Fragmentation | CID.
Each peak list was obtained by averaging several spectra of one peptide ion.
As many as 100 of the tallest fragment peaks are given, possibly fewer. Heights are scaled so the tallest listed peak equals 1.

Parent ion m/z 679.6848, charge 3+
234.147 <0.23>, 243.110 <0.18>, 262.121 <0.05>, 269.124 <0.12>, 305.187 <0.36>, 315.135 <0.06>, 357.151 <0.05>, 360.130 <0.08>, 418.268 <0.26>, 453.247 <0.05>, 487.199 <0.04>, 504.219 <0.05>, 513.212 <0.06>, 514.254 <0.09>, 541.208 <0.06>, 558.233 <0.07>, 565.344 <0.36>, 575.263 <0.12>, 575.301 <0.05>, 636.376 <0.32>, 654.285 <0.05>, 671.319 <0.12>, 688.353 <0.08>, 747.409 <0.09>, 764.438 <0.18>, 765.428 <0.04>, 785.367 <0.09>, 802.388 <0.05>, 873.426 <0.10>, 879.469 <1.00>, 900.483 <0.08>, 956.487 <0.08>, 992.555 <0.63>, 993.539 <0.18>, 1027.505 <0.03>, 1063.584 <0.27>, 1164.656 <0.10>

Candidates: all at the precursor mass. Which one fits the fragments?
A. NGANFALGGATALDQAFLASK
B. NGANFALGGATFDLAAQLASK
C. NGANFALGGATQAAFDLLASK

Option: A; peptide: NGANFALGGATALDQAFLASK. Looking at matched b and y ions, we get 17 for A, 12 for B and 12 for C.

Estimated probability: 0.99
Ion assignments: 234.147 = y2 | 243.110 = b3 | 262.121 = internal NF | 305.187 = y3 | 315.135 = internal DQA | 357.151 = b4 | 418.268 = y4 | 487.199 = b5-NH3 | 504.219 = b5 | 558.233 = b6-NH3 | 565.344 = y5 | 575.263 = b6 | 636.376 = y6 | 671.319 = b7-NH3 | 688.353 = b7 | 747.409 = y7-NH3 | 764.438 = y7 | 765.428 = y7 isotope | 785.367 = b9-NH3 | 802.388 = b9 | 873.426 = b10 | 879.469 = y8 | 956.487 = b11-H2O | 992.555 = y9 | 1027.505 = b12-H2O | 1063.584 = y10 | 1164.656 = y11